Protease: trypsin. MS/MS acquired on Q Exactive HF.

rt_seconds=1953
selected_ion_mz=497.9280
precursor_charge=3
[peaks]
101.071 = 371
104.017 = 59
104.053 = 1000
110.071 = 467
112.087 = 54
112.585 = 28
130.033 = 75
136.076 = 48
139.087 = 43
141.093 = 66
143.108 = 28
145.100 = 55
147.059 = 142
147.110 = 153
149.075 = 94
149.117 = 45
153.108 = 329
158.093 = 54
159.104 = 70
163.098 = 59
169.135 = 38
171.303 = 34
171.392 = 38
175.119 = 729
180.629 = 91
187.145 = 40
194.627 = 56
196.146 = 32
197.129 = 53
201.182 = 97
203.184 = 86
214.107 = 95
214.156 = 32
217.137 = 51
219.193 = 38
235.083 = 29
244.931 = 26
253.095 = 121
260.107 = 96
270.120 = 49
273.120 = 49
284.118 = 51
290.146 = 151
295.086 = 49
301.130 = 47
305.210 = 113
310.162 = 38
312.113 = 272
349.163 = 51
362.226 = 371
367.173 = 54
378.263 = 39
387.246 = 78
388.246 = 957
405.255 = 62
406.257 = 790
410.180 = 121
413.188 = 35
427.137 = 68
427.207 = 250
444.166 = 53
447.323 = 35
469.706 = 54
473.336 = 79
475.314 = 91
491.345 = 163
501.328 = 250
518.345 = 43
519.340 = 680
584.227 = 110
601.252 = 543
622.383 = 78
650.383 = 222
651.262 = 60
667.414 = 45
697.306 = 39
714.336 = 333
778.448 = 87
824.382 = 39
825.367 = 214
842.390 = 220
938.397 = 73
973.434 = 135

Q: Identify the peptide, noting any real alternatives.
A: (+304.21)-TIMQLC(+71.04)HDR [0.90]

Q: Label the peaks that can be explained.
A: 101.071 = imm(Q), 104.053 = imm(M), 110.071 = imm(H), 112.087 = imm(R-NH3), 158.093 = y1-NH3, 175.119 = y1, 214.107 = y3²⁺, 253.095 = HD internal, 260.107 = MQ internal, 273.120 = y2-NH3, 284.118 = C(+71.04)H-CO internal, 290.146 = y2, 301.130 = y4²⁺, 312.113 = C(+71.04)H internal, 349.163 = y5-NH3²⁺, 378.263 = a1, 406.257 = b1, 410.180 = y3-NH3, 413.188 = y6-NH3²⁺, 427.137 = C(+71.04)HD internal, 427.207 = y3, 491.345 = a2, 501.328 = b2-H2O, 519.340 = b2, 584.227 = y4-NH3, 601.252 = y4, 622.383 = a3, 650.383 = b3, 697.306 = y5-NH3, 714.336 = y5, 778.448 = b4, 824.382 = y6-H2O, 825.367 = y6-NH3, 842.390 = y6, 973.434 = y7

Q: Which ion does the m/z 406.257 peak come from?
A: The identity of the m/z 406.257 peak is b1: the first residue (T), charge 1+.

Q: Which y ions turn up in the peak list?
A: y1, y2, y3, y4, y5, y6 and y7.

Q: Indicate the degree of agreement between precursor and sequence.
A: The expected m/z is 497.9286, making the error -1.3 ppm.

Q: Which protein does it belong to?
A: DNA-directed RNA polymerases I, II, and III subunit RPABC1 (A0A8C2RFS5), residues 16 to 24; the same sequence is also encoded elsewhere (other genes: 2).